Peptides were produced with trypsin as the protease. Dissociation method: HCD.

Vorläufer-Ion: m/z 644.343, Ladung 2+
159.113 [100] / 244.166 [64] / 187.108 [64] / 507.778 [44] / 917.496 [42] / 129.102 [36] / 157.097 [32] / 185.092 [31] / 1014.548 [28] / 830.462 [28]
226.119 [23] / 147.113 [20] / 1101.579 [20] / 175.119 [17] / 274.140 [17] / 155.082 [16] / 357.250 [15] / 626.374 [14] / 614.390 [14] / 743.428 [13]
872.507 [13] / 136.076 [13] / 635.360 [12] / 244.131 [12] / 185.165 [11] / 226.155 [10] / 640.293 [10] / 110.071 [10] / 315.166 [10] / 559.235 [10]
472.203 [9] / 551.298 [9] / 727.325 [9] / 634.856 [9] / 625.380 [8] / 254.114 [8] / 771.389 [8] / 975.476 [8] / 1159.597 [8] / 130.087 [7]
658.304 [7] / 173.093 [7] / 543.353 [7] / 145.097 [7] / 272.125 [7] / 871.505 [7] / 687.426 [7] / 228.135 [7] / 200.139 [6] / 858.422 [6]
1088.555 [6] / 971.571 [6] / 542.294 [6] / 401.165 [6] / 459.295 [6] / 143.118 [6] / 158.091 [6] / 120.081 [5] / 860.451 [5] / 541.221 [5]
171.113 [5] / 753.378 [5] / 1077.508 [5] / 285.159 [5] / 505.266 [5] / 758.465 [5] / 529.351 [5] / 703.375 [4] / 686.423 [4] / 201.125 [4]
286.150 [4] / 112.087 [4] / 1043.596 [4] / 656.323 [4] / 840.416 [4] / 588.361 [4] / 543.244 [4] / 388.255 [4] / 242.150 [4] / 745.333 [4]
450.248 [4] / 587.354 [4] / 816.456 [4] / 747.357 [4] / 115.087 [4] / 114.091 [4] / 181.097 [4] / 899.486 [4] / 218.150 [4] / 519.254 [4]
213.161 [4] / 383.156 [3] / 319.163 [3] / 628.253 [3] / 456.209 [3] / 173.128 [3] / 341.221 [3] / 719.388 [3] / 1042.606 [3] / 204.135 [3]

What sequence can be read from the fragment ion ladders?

The precursor ion (m/z 644.343, charge 2+) has a neutral mass of 1286.671 Da.

Series: y; read from: C-terminus; start: water plus a proton (19.018):
y1 147.113: +128.095 = K
y2 244.166: +97.053 = P
y3 357.250: +113.084 = L/I
y5 543.353: +186.103 = a gap (could be S + V, in either order)
y6 614.390: +71.037 = A
y7 743.428: +129.038 = E
y8 830.462: +87.034 = S
y9 917.496: +87.034 = S
y10 1014.548: +97.052 = P
y11 1101.579: +87.031 = S
Taking the last y ion from MH+ leaves 186.10 = a gap (could be S + V, in either order)

b fragments, read from the N-terminus, starting with one proton (1.007):
b2 187.108: +186.101 = a gap (could be S + V, in either order)
b3 274.140: +87.032 = S
b? 745.333: +471.193 = a stretch of undetermined residues

Combined: [186.101 Da]SPSSEA[186.103 Da]LPK. These steps give only the mass of each gap. L stands for leucine or isoleucine, which have the same mass.

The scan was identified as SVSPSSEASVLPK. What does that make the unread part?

SV accounts for the 186.101 gap (calc. 186.100).
SV accounts for the 186.103 gap (calc. 186.100).
Peptide mass: 1286.672 Da (calculated).

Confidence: very strong
Peak assignments: 147.113 [y1], 244.166 [y2], 357.250 [y3], 543.353 [y5], 614.390 [y6], 743.428 [y7], 830.462 [y8], 917.496 [y9], 1014.548 [y10], 507.778 [y10^2+], 1101.579 [y11], 551.298 [y11^2+], 187.108 [b2], 274.140 [b3], 745.333 [b8], 129.102 [y1-18], 130.087 [y1-17], 226.155 [y2-18], 899.486 [y9-18], 450.248 [y9-18^2+], 542.294 [y11-18^2+], 727.325 [b8-18], 159.113 [a2], 157.097 [int(SP-28)], 185.092 [int(SP)], 185.165 [int(VL-28)], 213.161 [int(VL)], 254.114 [int(SPS-18)], 272.125 [int(SPS)], 401.165 [int(PSSE)], 472.203 [int(PSSEA)], 559.235 [int(PSSEAS)]